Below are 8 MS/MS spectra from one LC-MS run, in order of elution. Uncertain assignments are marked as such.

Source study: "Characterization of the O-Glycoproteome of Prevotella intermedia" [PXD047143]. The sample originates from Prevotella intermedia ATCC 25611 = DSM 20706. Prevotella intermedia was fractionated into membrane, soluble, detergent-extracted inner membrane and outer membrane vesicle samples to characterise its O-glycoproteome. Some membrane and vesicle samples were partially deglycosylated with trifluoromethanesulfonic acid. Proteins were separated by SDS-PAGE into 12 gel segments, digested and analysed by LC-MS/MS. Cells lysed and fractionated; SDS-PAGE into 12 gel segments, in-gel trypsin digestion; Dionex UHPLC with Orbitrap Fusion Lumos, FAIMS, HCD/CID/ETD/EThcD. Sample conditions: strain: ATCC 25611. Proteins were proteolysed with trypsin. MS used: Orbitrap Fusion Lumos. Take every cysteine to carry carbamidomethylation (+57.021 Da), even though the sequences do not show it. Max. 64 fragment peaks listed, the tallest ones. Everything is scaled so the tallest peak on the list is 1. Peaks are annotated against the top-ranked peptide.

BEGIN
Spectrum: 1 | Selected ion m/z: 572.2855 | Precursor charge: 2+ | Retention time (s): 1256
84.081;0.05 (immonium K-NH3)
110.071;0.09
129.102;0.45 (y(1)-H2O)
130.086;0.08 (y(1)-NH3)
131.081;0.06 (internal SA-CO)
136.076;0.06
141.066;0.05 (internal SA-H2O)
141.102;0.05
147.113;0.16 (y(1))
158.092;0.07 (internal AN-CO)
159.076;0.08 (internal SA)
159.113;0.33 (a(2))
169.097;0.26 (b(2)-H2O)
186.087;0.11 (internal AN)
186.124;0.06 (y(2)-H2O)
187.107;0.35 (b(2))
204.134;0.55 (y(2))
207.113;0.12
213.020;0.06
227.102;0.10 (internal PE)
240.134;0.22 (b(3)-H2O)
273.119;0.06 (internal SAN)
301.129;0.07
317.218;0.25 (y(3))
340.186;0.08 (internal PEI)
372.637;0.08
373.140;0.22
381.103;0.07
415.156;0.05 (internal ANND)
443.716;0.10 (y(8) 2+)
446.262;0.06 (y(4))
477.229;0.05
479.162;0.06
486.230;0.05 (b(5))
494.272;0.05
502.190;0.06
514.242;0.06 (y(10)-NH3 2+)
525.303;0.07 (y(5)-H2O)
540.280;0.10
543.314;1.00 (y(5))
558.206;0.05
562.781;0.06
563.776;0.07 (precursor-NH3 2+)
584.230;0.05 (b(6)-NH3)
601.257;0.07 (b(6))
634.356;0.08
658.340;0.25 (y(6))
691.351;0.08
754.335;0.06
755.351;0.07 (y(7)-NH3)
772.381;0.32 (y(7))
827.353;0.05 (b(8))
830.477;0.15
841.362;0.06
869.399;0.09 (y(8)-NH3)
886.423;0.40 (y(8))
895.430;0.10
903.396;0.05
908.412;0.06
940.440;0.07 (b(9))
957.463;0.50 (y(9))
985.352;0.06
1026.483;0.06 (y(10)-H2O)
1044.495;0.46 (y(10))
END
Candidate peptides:
1. VSANNDPEIGK (firm)
Mods: none; Precursor neutral mass: 1142.556 Da; Specificity: one end was not made by the enzyme

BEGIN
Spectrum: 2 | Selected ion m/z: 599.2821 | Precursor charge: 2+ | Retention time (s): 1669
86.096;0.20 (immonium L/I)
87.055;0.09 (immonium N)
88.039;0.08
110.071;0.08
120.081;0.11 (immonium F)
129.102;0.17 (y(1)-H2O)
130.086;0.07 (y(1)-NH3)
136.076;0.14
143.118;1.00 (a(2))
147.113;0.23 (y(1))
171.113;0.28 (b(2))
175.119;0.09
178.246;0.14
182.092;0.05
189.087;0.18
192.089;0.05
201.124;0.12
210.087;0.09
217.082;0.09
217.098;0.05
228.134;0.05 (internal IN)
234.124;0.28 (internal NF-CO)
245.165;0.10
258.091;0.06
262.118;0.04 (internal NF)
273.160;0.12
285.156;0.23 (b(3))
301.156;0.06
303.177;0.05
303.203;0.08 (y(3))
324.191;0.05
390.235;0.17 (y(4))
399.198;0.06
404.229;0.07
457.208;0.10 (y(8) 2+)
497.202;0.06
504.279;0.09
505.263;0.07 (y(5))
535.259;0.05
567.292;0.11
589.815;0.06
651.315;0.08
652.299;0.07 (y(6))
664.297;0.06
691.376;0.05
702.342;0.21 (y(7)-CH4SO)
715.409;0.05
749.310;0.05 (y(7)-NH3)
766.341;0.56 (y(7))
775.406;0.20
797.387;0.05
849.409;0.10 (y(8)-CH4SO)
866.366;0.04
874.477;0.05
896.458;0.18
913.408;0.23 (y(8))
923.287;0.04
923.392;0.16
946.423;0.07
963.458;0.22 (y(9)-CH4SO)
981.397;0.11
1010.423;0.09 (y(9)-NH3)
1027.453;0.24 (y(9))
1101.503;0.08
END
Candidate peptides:
1. GINFNM(ox)N(deam)SGVK (fair)
2. GINFN(deam)M(ox)NSGVK (speculative)
The fragments leave the site open.
Precursor neutral mass: 1196.550 Da

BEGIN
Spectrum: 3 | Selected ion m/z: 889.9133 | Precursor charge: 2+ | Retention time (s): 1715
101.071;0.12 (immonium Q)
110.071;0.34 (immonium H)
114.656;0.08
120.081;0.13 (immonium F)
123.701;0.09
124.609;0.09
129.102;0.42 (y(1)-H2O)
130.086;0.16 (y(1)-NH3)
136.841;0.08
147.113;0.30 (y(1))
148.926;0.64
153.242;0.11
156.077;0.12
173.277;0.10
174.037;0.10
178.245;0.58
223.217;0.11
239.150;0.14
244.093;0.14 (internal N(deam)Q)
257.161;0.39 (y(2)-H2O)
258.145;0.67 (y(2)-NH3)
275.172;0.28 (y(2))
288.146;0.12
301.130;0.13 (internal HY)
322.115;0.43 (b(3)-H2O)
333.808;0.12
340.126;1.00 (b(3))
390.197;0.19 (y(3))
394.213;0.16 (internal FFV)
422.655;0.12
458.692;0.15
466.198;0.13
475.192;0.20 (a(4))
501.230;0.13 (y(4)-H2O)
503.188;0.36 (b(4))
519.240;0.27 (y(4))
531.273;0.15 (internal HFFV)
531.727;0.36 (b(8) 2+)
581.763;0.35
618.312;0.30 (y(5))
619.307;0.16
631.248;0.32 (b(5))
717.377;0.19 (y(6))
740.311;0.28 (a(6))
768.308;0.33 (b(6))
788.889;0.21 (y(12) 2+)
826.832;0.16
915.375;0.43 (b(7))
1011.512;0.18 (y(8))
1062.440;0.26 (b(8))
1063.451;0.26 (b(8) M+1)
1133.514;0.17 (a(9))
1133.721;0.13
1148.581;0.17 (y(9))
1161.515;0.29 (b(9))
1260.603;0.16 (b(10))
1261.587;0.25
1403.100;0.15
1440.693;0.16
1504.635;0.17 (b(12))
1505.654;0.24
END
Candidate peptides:
1. SDHYQHFFVVEN(deam)QK (firm)
Mods: deamidation on N12; Precursor neutral mass: 1777.812 Da

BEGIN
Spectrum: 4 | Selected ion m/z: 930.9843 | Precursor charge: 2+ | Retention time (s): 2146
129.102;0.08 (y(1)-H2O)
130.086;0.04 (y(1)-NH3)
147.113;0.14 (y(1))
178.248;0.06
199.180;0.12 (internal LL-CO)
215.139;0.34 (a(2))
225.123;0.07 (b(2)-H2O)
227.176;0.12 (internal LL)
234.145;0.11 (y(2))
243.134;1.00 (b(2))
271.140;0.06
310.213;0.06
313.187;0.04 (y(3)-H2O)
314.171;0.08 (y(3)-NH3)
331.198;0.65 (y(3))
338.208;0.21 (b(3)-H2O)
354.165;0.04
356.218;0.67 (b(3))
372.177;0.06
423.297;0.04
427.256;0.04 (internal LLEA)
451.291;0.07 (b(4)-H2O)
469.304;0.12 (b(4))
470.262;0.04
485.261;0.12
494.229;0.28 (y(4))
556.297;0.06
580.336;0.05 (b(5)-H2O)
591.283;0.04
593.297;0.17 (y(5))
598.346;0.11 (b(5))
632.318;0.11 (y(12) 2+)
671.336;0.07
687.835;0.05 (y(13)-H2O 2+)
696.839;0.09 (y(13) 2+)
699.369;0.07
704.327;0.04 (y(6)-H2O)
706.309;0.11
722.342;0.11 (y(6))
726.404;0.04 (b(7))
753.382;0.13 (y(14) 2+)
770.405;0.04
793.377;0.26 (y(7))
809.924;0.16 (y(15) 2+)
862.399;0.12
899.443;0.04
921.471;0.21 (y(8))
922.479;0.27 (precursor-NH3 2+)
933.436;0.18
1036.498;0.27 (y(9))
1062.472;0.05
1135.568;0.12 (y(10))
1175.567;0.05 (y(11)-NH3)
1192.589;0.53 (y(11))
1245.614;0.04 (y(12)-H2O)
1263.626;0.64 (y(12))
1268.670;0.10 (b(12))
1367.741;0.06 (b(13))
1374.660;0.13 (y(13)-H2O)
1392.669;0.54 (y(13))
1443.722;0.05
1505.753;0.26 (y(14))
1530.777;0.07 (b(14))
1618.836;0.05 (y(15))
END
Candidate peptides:
1. ELLLEAGVDKAEVM(diox)PSK (good)
Mods: dioxidation on M14; Precursor neutral mass: 1859.954 Da

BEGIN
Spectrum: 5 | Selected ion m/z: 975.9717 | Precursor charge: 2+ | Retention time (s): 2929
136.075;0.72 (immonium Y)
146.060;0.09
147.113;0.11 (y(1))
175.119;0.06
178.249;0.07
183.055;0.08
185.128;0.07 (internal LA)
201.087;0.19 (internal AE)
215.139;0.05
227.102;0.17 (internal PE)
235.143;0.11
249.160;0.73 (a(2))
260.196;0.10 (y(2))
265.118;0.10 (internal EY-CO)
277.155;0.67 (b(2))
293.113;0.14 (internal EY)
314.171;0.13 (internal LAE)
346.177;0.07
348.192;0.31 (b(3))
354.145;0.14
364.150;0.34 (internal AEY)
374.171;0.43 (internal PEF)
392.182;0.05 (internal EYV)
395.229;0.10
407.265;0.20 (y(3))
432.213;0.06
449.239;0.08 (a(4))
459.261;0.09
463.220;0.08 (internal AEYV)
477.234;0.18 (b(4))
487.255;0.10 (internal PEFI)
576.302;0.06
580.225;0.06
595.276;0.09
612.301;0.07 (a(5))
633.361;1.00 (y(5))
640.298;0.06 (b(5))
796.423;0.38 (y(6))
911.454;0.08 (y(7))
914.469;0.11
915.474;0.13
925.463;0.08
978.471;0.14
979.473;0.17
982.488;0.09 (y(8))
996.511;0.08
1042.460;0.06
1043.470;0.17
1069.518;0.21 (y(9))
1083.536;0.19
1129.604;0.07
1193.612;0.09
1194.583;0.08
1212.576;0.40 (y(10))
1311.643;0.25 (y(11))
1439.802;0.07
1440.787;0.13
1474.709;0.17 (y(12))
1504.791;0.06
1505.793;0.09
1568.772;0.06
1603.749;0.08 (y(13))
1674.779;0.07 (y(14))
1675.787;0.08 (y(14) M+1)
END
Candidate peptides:
1. YLAEYVE(me)SADYPEFIK (fair)
2. YLAEYVESAD(me)YPEFIK (speculative)
The fragments leave the site open.
Precursor neutral mass: 1949.929 Da

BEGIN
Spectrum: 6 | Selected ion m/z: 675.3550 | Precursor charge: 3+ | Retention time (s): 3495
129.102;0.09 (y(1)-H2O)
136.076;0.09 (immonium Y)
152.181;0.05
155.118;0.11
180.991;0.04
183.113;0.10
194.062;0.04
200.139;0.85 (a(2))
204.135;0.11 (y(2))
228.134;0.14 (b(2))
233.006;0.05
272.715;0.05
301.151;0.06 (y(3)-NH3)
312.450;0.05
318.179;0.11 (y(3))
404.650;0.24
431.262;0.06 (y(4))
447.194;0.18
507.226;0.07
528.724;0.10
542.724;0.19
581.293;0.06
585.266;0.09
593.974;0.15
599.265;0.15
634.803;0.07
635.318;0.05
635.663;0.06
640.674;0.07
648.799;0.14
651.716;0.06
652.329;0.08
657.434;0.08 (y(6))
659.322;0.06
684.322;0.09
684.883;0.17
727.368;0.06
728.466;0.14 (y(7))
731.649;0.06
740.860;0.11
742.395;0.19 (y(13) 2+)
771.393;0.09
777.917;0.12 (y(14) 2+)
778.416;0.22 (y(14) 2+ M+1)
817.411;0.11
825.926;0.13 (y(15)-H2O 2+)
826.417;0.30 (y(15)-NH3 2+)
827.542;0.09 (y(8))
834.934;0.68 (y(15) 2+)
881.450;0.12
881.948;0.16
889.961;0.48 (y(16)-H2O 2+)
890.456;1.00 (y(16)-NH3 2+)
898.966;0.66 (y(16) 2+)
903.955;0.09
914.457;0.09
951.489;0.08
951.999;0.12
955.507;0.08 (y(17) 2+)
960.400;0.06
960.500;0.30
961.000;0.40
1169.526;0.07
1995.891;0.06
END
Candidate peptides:
1. NIQNADNLYLVALLINGK + a calcium ion in place of two protons (+37.947 Da) (site open) (good)
Precursor neutral mass: 2023.043 Da

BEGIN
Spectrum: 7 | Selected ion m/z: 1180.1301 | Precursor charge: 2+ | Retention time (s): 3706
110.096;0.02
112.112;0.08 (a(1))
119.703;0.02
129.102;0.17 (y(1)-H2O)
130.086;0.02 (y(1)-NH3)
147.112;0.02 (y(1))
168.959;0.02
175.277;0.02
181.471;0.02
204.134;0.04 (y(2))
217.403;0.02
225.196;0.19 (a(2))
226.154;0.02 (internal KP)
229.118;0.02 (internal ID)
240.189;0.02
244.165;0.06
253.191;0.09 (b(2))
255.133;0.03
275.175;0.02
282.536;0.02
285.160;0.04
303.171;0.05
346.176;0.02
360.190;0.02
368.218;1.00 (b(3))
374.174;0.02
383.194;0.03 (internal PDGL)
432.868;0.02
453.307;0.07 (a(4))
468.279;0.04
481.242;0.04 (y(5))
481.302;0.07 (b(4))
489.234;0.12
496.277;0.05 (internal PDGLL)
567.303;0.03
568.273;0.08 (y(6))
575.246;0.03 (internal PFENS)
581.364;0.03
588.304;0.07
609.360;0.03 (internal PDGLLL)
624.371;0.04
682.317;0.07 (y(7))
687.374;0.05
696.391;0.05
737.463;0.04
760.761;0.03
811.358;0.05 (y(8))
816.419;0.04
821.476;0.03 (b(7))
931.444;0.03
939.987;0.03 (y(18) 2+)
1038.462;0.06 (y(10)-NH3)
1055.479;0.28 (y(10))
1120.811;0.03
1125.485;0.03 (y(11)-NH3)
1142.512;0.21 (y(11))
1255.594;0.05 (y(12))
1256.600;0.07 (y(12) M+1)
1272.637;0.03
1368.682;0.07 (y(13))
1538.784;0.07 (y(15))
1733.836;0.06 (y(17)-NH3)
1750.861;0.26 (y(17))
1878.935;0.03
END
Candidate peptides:
1. (+26)-IIDIKPDGLLLSPFENSGGYGK (good)
Mods: an acetaldehyde adduct on the N-terminus; Precursor neutral mass: 2358.246 Da

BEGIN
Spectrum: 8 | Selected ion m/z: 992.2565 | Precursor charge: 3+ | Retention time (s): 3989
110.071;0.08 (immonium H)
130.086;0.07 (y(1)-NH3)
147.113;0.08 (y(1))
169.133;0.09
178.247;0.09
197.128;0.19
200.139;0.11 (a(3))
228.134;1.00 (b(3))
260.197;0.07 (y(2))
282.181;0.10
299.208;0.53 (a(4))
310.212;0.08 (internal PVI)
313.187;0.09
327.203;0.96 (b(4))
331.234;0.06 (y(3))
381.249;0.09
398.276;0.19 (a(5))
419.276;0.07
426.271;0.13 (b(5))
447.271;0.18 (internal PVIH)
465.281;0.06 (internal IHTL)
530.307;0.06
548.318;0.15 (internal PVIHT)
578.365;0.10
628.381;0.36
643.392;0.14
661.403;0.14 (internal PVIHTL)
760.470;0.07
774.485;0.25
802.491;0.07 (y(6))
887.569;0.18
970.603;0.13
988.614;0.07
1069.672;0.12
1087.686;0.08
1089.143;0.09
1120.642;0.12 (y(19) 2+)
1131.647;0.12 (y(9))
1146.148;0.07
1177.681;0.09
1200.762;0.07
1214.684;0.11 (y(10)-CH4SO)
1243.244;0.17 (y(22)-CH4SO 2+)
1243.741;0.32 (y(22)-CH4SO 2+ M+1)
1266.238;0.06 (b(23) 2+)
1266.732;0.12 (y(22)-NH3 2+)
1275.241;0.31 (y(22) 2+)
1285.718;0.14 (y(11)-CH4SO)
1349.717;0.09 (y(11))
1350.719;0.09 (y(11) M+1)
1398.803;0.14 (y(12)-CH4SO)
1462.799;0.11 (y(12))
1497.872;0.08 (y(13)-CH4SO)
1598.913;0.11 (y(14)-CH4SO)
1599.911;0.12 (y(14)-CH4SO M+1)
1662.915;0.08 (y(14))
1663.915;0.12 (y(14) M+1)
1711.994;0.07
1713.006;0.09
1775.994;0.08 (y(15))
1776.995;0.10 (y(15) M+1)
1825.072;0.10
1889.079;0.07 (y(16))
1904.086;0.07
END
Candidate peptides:
1. GGIVVPVIHTLLLTVLAM(ox)SIERW(ox)LALK (fair)
Precursor neutral mass: 2973.748 Da